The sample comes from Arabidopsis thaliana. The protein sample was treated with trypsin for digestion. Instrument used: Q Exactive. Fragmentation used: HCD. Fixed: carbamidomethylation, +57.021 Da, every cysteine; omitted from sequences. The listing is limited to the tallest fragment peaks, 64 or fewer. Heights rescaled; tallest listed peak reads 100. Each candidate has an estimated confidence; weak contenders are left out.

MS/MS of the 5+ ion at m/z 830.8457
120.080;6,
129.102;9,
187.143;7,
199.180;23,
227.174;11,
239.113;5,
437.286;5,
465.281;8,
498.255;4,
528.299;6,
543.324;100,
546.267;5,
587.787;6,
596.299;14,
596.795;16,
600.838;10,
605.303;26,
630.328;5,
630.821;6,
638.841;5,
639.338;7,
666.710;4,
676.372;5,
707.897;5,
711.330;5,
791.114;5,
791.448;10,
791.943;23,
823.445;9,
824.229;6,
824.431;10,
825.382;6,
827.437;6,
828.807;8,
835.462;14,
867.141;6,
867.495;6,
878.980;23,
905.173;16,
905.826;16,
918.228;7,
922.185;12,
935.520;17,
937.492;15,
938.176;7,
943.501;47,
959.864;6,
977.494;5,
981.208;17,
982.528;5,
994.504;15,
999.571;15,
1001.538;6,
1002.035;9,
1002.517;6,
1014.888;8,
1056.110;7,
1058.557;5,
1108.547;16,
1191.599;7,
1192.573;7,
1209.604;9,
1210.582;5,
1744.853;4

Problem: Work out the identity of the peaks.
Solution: y10^2+ at 543.324, y11^2+ at 600.838, y13^2+ at 707.897, y15^2+ at 791.943, y15^3+ at 528.299, y16^2+ at 835.462, y17^2+ at 878.980, y18^2+ at 935.520, y19^2+ at 999.571, y19^3+ at 666.710, y20^2+ at 1056.110, y22^3+ at 791.114, y23^3+ at 828.807, y24^3+ at 867.141, y25^3+ at 905.173, y26^3+ at 943.501, y27^3+ at 981.208, y28^3+ at 1014.888, b2 at 227.174, b4 at 465.281, b6 at 676.372, b7 at 823.445, b8 at 937.492, b9 at 994.504, b10 at 1108.547, b11 at 1209.604, b11^2+ at 605.303, b9-NH3 at 977.494, b10-NH3^2+ at 546.267, b11-H2O at 1191.599, b11-NH3 at 1192.573, b11-H2O^2+ at 596.299, b11-NH3^2+ at 596.795, b15-NH3^2+ at 825.382, a2 at 199.180, a4 at 437.286, prec-NH3^5+ at 827.437, TH internal at 239.113, PATLN[Deamidated] internal at 498.255, imm F at 120.080, y22^3+ M+1 at 791.448

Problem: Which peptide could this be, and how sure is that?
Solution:
* IITHPNFNGNTLDNDIM[Oxidation]LIKLSSPATLN[Deamidated]SRVATVSLPR: firm, 98%

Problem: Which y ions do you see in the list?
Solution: y10, y11, y13, y15, y16, y17, y18, y19, y20, y22, y23, y24, y25, y26, y27 and y28.

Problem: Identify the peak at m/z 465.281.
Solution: Identity of m/z 465.281: b4 - the first 4 residues (IITH), charge 1+.

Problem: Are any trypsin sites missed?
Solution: After K20 and R30; 2 in total.